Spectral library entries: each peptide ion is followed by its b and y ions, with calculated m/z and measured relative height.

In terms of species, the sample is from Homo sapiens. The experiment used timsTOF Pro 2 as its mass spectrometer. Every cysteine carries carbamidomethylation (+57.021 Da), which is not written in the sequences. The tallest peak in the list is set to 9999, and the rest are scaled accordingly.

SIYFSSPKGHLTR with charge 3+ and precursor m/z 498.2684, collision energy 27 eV
404.7430 9999 "y7++"
646.8409 9311 "y11++"
276.1666 6811 "y2+"
448.2591 4741 "y8++"
526.3096 4482 "y4+"
583.3311 4138 "y5+"
982.5428 3879 "y9+"
895.5108 3447 "y8+"
565.3093 3103 "y10++"
808.4788 3017 "y7+"
292.1692 2500 "y5++"
491.7751 2156 "y9++"
1129.6113 1034 "y10+"

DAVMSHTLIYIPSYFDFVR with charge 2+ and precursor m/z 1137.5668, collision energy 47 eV
742.3188 9999 "b7+"
504.2122 6161 "b5+"
641.2712 4794 "b6+"
683.3511 4521 "y5+"
421.2558 3425 "y3+"
968.4870 3288 "b9+"
536.2827 1506 "y4+"
1030.4993 1369 "y8+"
1143.5834 1369 "y9+"

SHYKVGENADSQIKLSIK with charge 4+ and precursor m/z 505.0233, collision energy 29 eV
460.3130 9999 "y4+"
551.2516 9799 "b10++"
715.3389 5200 "b13++"
1316.5865 5000 "b12+"
551.8270 4599 "y10++"
588.4079 4199 "y5+"
701.4920 4199 "y6+"
388.1616 3999 "b3+"
594.7676 2400 "b11++"
673.3698 2199 "y12++"
1031.6095 1999 "y9+"

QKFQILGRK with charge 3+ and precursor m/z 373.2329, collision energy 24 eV
147.1128 9999 "y1+"
586.4035 7616 "y5+"
360.2354 6664 "y3+"
404.2292 6347 "b3+"
473.3195 4284 "y4+"

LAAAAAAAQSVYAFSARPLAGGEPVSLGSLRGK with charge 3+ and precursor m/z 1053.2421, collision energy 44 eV
398.2398 9999 "b5+"
540.3140 9193 "b7+"
926.5236 7929 "y19++"
1000.0578 6093 "y20++"
769.4385 5746 "y16++"
1210.1582 5517 "y24++"
1117.1080 4941 "y22++"
1309.7061 4941 "y26++"
469.2769 4597 "b6+"
1166.6422 4597 "y23++"
1380.7432 4597 "y28++"
507.3087 3794 "y10++"
1451.7803 3447 "y30++"
826.4418 2529 "b10+"
327.2027 2413 "b4+"
1274.1875 2413 "y25++"
1416.2617 2413 "y29++"
611.3511 1265 "b8+"
1343.2034 1265 "b29++"
1345.2246 1265 "y27++"
730.4570 1149 "y7+"
739.4097 1149 "b9+"

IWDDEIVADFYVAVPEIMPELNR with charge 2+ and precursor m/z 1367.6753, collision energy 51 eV
1367.7351 9999 "y12+"
1001.5084 6249 "y8+"
628.3413 6152 "y5+"
1367.6154 4519 "b11+"
1537.7209 4519 "b13+"
942.4567 4326 "b8+"
1466.6838 4135 "b12+"
1204.5521 3750 "b10+"
772.3512 3174 "b6+"
1530.7985 3174 "y13+"
1098.5612 2595 "y9+"
1636.7893 2403 "b14+"
759.3818 2212 "y6+"
1197.6296 2212 "y10+"
659.2672 2115 "b5+"
1268.6667 2019 "y11+"
1057.4836 1153 "b9+"
871.4196 961 "b7+"
1677.8669 961 "y14+"

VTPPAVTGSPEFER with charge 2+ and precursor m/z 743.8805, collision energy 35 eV
922.4265 9999 "y8+"
1092.5320 7460 "y10+"
1189.5848 6664 "y11+"
821.3788 5556 "y7+"
451.2299 5239 "y3+"
764.3574 4760 "y6+"
466.2660 3174 "b5+"
1021.4949 1904 "y9+"
565.3344 1745 "b6+"
666.3821 1745 "b7+"
1286.6376 1587 "y12+"

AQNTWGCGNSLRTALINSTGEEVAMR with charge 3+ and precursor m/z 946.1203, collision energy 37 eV
695.8534 9999 "y13++"
1118.5441 9696 "y21++"
892.4193 6210 "y8+"
791.3716 6059 "y7+"
880.9698 5302 "y16++"
979.4513 5151 "y9+"
1116.5267 3789 "b21++"
1262.1075 3484 "y23++"
1206.5784 1817 "y11+"
1093.4943 1666 "y10+"
1319.1290 1666 "y24++"
1319.6624 1515 "y12+"

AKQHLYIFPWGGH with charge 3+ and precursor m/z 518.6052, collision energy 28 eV
427.7478 9999 "b7++"
371.2057 9638 "b6++"
553.2518 7997 "y5+"
700.3202 7636 "y6+"
578.3409 4909 "b5+"
741.4042 4909 "b6+"
270.1197 4545 "y3+"
465.2568 4545 "b4+"
813.4042 4545 "y7+"
456.1990 4362 "y4+"

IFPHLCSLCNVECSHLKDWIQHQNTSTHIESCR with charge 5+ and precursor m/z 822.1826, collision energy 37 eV
551.2242 9999 "y4+"
1106.0109 7094 "b18++"
564.7701 6772 "b9++"
1332.5961 5322 "y11+"
1090.4946 4838 "y9+"
1255.5925 4838 "b20++"
1242.5758 4194 "b10+"
735.8470 4033 "b12++"
664.3083 3708 "y5+"
358.2125 1936 "b3+"
735.3311 1936 "y12++"
801.3672 1936 "y6+"

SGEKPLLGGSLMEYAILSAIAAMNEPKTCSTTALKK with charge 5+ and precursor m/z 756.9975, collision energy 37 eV
875.9449 9999 "y16++"
650.3343 9398 "b13++"
585.8130 7402 "b12++"
454.7471 7201 "y8++"
275.2078 5297 "y2+"
569.3184 5097 "y10++"
520.2928 4899 "b11++"
932.4870 4799 "y17++"
463.7507 4599 "b10++"
1068.0636 4599 "y20++"
402.1983 4399 "b4+"
499.2511 4299 "b5+"
725.4192 3999 "b7+"
782.4407 3999 "b8+"
926.4942 3999 "b10+"
1039.5782 3601 "b11+"
420.2347 3501 "b9++"
840.4264 3501 "y15++"
839.4622 3401 "b9+"
1011.5215 3401 "y19++"
612.3351 3200 "b6+"
959.5032 3200 "b19++"
1241.6559 3100 "y23++"
391.7240 2800 "b8++"
968.0056 2700 "y18++"
923.9846 2600 "b18++"
739.3876 2500 "y13++"
560.3766 2400 "y5+"
617.8448 2400 "y11++"
748.4564 2400 "y7+"
908.4870 2300 "y8+"
767.3845 2199 "b15++"
1299.6613 2099 "b13+"
1160.1241 1400 "y22++"
1170.6188 1200 "b12+"
731.8660 1100 "b14++"
1137.6296 1100 "y10+"
388.2918 1000 "y3+"
459.3289 1000 "y4+"
804.9078 1000 "y14++"
1234.6824 1000 "y11+"
1608.8083 1000 "y14+"

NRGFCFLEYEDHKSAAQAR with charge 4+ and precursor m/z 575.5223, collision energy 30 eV
434.7410 9999 "y8++"
603.3209 9896 "y6+"
635.2719 4973 "b5+"
246.1561 4555 "y2+"
492.2545 4240 "y9++"
638.3074 4240 "y11++"
731.4159 3874 "y7+"
374.2146 3718 "y3+"
702.8287 3664 "y12++"
782.3403 3403 "b6+"
895.4243 2932 "b7+"
475.2412 2512 "b4+"
516.2889 2512 "y5+"
983.5017 2408 "y9+"
868.4748 2095 "y8+"
556.7758 1885 "y10++"
759.3708 1885 "y13++"
1112.5443 1152 "y10+"
986.4545 785 "y16++"
1024.4669 576 "b8+"

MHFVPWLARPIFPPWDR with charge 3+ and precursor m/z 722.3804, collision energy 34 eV
777.4224 9999 "y12++"
949.0172 7660 "y15++"
269.1067 5419 "b2+"
515.2435 4860 "b4+"
825.9488 4206 "y13++"
416.1751 4111 "b3+"
817.3992 4111 "y6+"
1017.5467 3271 "y16++"
1027.5360 2524 "y8+"
875.4830 1869 "y14++"